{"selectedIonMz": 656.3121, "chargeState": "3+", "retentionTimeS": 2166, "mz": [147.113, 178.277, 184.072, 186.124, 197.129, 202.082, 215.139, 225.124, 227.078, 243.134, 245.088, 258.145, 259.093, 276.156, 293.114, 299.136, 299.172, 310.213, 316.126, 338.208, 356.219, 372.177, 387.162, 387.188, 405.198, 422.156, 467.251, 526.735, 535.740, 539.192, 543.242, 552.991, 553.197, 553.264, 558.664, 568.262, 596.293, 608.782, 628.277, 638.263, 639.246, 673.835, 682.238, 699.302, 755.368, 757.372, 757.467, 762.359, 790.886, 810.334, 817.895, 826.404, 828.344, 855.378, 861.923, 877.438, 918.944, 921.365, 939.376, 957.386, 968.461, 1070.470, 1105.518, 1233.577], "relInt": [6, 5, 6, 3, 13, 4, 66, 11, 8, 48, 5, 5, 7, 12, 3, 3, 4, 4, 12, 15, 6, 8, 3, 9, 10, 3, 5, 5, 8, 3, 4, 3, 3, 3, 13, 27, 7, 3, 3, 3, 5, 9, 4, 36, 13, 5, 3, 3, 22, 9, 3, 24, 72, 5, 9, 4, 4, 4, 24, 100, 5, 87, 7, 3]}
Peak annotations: {"y1 +K": 147.113, "y6": 855.378, "y7 +L": 968.461, "y8 +H": 1105.518, "y8++": 553.264, "y9 +Q": 1233.577, "y10++ +L": 673.835, "y11++ +Y": 755.368, "y12++ +A": 790.886, "y13++ +A": 826.404, "y14++ +A": 861.923, "y15++ +N": 918.944, "b2 +[Carbamyl]-SN": 245.088, "b3 +A": 316.126, "b4 +A": 387.162, "y9-NH3++": 608.782, "y13-NH3++": 817.895, "b2-H2O": 227.078, "b11-NH3++": 628.277}
Proposed peptide: [Carbamyl]-SNAAAYLQHLC[Carbamidomethyl]YRNDK, probable, 85%
Explained intensity: 18%; Backbone bonds with an ion: 11 of 15; Observed mass: 1965.914 Da

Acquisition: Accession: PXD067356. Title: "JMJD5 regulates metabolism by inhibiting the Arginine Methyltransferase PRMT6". The study covers Homo sapiens and Mus musculus. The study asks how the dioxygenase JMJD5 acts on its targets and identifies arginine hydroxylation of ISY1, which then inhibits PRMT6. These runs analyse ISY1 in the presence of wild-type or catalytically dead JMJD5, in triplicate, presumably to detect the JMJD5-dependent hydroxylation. The sample: genotype: JMJD5 catalytically dead mutant. For digestion, trypsin was used. MS/MS on Orbitrap Fusion Lumos, fragmentation by HCD.